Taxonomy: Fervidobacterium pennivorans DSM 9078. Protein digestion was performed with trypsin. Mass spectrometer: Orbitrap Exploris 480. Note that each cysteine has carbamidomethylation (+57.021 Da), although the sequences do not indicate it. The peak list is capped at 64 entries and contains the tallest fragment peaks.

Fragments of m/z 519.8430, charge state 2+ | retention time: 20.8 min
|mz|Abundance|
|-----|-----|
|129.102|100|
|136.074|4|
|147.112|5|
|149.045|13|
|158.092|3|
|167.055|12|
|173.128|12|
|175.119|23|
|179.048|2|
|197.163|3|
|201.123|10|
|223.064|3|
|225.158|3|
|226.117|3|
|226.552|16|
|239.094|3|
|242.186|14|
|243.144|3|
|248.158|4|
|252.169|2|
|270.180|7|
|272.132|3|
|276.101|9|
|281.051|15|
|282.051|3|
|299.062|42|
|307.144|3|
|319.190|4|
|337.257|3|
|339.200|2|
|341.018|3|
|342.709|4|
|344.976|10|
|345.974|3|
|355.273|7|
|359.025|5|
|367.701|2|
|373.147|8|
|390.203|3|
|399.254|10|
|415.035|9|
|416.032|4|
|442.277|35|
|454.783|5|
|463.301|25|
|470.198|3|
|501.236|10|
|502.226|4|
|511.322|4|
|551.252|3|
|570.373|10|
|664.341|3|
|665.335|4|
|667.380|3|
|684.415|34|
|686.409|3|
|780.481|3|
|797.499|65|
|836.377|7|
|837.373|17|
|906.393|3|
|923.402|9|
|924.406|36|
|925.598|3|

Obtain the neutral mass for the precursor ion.
1037.671 Da, found by subtracting 1.00728 from the m/z and multiplying the difference by 2.

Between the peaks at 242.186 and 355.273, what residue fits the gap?
Gap: 113.087 | Match: leucine or isoleucine (L/I) | Residue mass: 113.084

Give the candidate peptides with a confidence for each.
- LKLNKPAVR (0.99)

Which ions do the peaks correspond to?
175.119: y1 +R | 442.277: y4 +PAV | 570.373: y5 +K | 684.415: y6 +N | 342.709: y6(2+) | 797.499: y7 +L | 399.254: y7(2+) | 925.598: y8 +K | 463.301: y8(2+) | 242.186: b2 +LK | 355.273: b3 +L | 158.092: y1-17 | 454.783: y8-17(2+) | 225.158: b2-17 | 337.257: b3-18